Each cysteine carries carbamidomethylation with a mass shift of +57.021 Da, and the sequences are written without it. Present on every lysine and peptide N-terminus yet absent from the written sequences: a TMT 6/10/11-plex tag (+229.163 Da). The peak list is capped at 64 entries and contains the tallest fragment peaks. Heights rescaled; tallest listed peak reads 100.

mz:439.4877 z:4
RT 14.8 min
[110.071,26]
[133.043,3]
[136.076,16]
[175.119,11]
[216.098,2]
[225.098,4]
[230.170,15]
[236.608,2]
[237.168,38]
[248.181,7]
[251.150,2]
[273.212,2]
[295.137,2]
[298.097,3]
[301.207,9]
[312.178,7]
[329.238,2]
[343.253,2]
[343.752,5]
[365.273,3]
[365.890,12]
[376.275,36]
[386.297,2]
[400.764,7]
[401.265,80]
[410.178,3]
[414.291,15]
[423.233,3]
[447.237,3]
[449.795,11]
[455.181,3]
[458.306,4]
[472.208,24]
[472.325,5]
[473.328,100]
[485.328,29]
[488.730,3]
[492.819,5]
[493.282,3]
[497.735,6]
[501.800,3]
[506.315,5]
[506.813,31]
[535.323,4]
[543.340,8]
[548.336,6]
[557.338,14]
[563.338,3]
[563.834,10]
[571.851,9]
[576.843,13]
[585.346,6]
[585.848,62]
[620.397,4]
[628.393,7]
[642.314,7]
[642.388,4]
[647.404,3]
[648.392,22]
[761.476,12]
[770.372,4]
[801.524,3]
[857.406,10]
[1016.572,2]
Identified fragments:
| m/z | ion |
|---|---|
| 175.119 | y1 +R |
| 312.178 | y2 +H |
| 472.208 | y3 +C |
| 236.608 | y3 2+ |
| 642.314 | y5 +GI |
| 770.372 | y6 +Q |
| 857.406 | y7 +S |
| 497.735 | y8 2+ +H |
| 301.207 | b1 +A |
| 414.291 | b2 +L |
| 485.328 | b3 +A |
| 648.392 | b4 +Y |
| 761.476 | b5 +I |
| 493.282 | b7 2+ +HS |
| 455.181 | y3-NH3 |
| 488.730 | y8-H2O 2+ |
| 273.212 | a1 |
| 386.297 | a2 |
| 620.397 | a4 |
| 410.178 | internal-HSQG |
| 110.071 | immonium H |
| 133.043 | immonium C(cam) |
| 136.076 | immonium Y |
| 230.170 | whole tag |
Candidate: ALAYIHSQGICHR
Confidence: 99%
Runners-up: none
PTMs: only the fixed ones | Chemical formula: C74[13C]4H124N23[15N]O20S | Calculated mass: 1753.9249 Da | Intensity explained: 31% | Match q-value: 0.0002 | Order not fixed by the main ion series: G9-I10

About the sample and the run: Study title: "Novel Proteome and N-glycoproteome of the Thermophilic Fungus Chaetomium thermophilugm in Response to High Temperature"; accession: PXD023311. Sample origin: Thermochaetoides thermophila. Experimental condition: strain: CGMCC 3.17990; material: mycelium; medium: CCM medium; time: 3 days growth; temperature: 30, 50 and 55 °C mixed in one TMT set; fraction: 15. The digest was prepared with trypsin. Precursors were fragmented using HCD; instrument: Q Exactive Plus.